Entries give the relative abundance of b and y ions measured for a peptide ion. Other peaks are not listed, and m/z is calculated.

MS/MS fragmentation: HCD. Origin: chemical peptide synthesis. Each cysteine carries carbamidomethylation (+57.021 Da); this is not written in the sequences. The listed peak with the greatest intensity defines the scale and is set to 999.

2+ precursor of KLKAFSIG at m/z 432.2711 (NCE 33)
189.1234	500	y2
242.1863	200	b2
276.1554	50	y3
294.6970	30	b5 2+
338.2130	100	b6 2+
370.2813	120	b3
394.7551	60	b7 2+
423.2238	30	y4
441.3184	110	b4
588.3868	190	b5
622.3559	220	y6
675.4188	999	b6
735.4399	170	y7
788.5029	20	b7

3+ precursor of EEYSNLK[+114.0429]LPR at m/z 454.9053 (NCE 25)
136.5895	20	y2 2+
175.1190	90	y1
193.1315	20	y3 2+
259.0925	70	b2
272.1717	799	y2
314.2005	390	y4 2+
370.7425	280	y5 2+
385.2558	999	y3
422.1558	10	b3
427.7640	120	y6 2+
471.2800	300	y7 2+
552.8116	320	y8 2+
617.3329	10	y9 2+
623.2308	20	b5
627.3937	340	y4
736.3148	20	b6
740.4777	80	y5
854.5207	40	y6
941.5527	30	y7

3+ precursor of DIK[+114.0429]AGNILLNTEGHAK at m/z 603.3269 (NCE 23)
147.1128	30	y1
218.1499	30	y2
229.1183	160	b2
321.6639	20	y6 2+
355.2088	10	y3
378.6854	90	y7 2+
412.2303	70	y4
413.7245	90	b7 2+
435.2274	120	y8 2+
470.2665	140	b8 2+
471.2562	270	b3
491.7694	100	y9 2+
526.8086	50	b9 2+
541.2729	100	y5
542.2933	80	b4
548.3115	10	y10 2+
599.3148	30	b5
605.3329	20	y11 2+
633.8437	220	y12 2+
634.3539	130	b11 2+
642.3206	180	y6
669.3622	669	y13 2+
713.3577	110	b6
756.3635	589	y7
790.4312	999	y14 2+
795.9153	30	b14 2+
826.4418	330	b7
831.4339	40	b15 2+
869.4476	549	y8
939.5258	210	b8
982.5316	130	y9
1052.6099	40	b9
1266.6801	20	y12

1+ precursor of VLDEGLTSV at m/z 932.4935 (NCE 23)
328.1867	100	b3
457.2293	60	b4
476.2715	100	y5
514.2507	490	b5
605.3141	150	y6
627.3348	989	b6
720.3410	220	y7
728.3825	999	b7
815.4146	480	b8
833.4251	70	y8

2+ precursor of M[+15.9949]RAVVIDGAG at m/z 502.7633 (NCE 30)
147.0764	180	y2
204.0979	90	y3
287.1625	60	b5 2+
319.1248	70	y4
343.7045	110	b6 2+
375.1809	10	b3
401.2180	270	b7 2+
429.7287	130	b8 2+
432.2089	20	y5
474.2493	190	b4
573.3177	999	b5
686.4018	310	b6
801.4287	200	b7
858.4502	589	b8

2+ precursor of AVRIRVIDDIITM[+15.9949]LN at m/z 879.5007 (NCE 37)
133.0608	60	y1
171.1128	20	b2
246.1448	60	y2
327.2139	30	b3
393.1802	20	y3
404.7794	30	b7 2+
462.2929	420	b8 2+
519.8063	999	b9 2+
576.3484	160	b10 2+
596.3991	20	b5
632.8904	150	b11 2+
683.4142	150	b12 2+
756.9319	50	b13 2+
808.5516	20	b7
923.5785	70	b8
1038.6055	50	b9
1151.6896	30	b10

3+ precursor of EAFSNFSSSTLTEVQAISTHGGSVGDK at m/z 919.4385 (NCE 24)
147.1128	20	y1
201.0870	170	b2
319.1612	30	y3
348.1554	100	b3
378.6854	20	y8 2+
435.1874	60	b4
472.7253	20	y10 2+
549.2303	50	b5
562.2831	10	y6
564.7858	40	y12 2+
619.3046	60	y7
628.8151	30	y13 2+
696.2988	100	b6
742.8706	50	y15 2+
756.3635	50	y8
783.3308	20	b7
793.3945	180	y16 2+
849.9365	100	y17 2+
857.4112	40	y9
900.4603	120	y18 2+
943.9763	240	y19 2+
944.4432	390	y10
987.4924	430	y20 2+
1031.0084	999	y21 2+
1057.5272	60	y11
1104.5426	519	y22 2+
1128.5643	70	y12
1161.5641	250	y23 2+
1205.0801	330	y24 2+
1256.6229	80	y13
1278.6143	80	y25 2+
1355.6914	30	y14
1484.7340	20	y15
1585.7816	40	y16

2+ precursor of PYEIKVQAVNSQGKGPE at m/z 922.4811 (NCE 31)
148.0604	20	y1
245.1132	240	y2
261.1234	290	b2
302.1347	210	y3
390.1660	999	b3
430.2296	170	y4
458.2302	20	y9 2+
487.2511	290	y5
503.2500	400	b4
615.3097	60	y6
631.3450	210	b5
671.3597	90	y13 2+
679.3591	30	b12 2+
702.3417	100	y7
707.8699	20	b13 2+
727.9017	80	y14 2+
730.4134	290	b6
771.9174	130	b14 2+
792.4230	90	y15 2+
800.4281	180	b15 2+
816.3846	210	y8
848.9545	50	b16 2+
858.4720	200	b7
873.9547	70	y16 2+
915.4531	140	y9
929.5091	160	b8
986.4902	220	y10
1028.5775	170	b9
1114.5487	210	y11
1142.6205	50	b10
1213.6172	250	y12
1229.6525	40	b11
1341.7122	190	y13
1357.7111	70	b12
1414.7325	40	b13
1454.7961	70	y14
1542.8275	40	b14
1583.8387	20	y15
1599.8489	20	b15

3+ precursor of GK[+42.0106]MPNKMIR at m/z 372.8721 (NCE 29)
175.1190	320	y1
228.1343	490	b2
274.1729	20	y4 2+
288.2030	220	y2
331.1943	110	y5 2+
359.1747	50	b3
379.7207	999	y6 2+
419.2435	420	y3
445.2410	370	y7 2+
530.2937	30	y8 2+
547.3384	330	y4
661.3814	490	y5
758.4341	509	y6

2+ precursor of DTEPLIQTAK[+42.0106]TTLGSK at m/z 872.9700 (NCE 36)
147.1128	170	y1
217.0819	240	b2
234.1448	190	y2
291.1663	599	y3
346.1245	140	b3
404.2504	450	y4
443.1772	330	b4
505.2980	589	y5
538.8010	30	y10 2+
556.2613	160	b5
570.3008	30	b10 2+
606.3457	769	y6
669.3454	50	b6
700.4114	120	y13 2+
776.4512	599	y7
847.4883	659	y8
948.5360	999	y9
1076.5946	809	y10
1189.6787	539	y11
1302.7627	150	y12
1399.8156	180	y13

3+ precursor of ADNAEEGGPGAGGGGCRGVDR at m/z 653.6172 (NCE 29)
175.1190	90	y1
187.0713	60	b2
301.1143	180	b3
372.1514	120	b4
467.2196	10	y9 2+
495.7303	80	y10 2+
501.1940	60	b5
531.2489	20	y11 2+
559.7596	30	y12 2+
608.2860	260	y13 2+
630.2366	20	b6
636.7968	260	y14 2+
665.3075	999	y15 2+
729.8287	829	y16 2+
794.3500	709	y17 2+
829.8686	220	y18 2+
835.3528	20	b19 2+
886.8901	80	y19 2+
944.4036	20	y20 2+